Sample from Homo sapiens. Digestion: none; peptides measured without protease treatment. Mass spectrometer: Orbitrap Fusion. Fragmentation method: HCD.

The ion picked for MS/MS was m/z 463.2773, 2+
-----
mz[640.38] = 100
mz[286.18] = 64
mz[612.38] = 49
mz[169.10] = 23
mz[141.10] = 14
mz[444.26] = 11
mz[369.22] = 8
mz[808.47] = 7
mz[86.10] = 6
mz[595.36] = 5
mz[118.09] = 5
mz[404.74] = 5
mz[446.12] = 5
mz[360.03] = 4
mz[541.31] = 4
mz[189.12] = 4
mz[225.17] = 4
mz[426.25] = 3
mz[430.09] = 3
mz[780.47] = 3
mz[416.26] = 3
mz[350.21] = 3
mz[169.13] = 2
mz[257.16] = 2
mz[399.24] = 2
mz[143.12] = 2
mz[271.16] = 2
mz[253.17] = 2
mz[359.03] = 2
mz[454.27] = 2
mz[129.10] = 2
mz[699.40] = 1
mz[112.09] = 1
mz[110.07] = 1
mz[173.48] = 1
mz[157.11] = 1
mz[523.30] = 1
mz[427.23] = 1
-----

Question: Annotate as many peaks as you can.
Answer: Imm-L/I at 86.10 | Imm-R-NH3 at 112.09 | y1 at 118.09 | internal-PA-CO at 141.10 | internal-PA at 169.10 | y2 at 189.12 | b2-NH3 at 253.17 | b5++ at 271.16 | y3 at 286.18 | b7++ at 369.22 | b8++ at 404.74 | a4 at 416.26 | b4-H2O at 426.25 | b4-NH3 at 427.23 | b4 at 444.26 | prec-H2O++ at 454.27 | b5-H2O at 523.30 | b5 at 541.31 | a6 at 612.38 | b6 at 640.38 | a8 at 780.47 | b8 at 808.47

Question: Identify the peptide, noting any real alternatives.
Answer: RLSSPVPAV (0.99)

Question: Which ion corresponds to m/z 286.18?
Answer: The peak at m/z 286.18 is assigned to y3, which represents the last 3 residues (PAV), charge 1+.

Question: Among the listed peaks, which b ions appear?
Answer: b4, b5, b6, b7 and b8.

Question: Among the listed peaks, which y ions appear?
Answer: y1, y2 and y3.

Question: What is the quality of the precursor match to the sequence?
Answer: The error is +0.8 ppm, given a calculated m/z of 463.2769.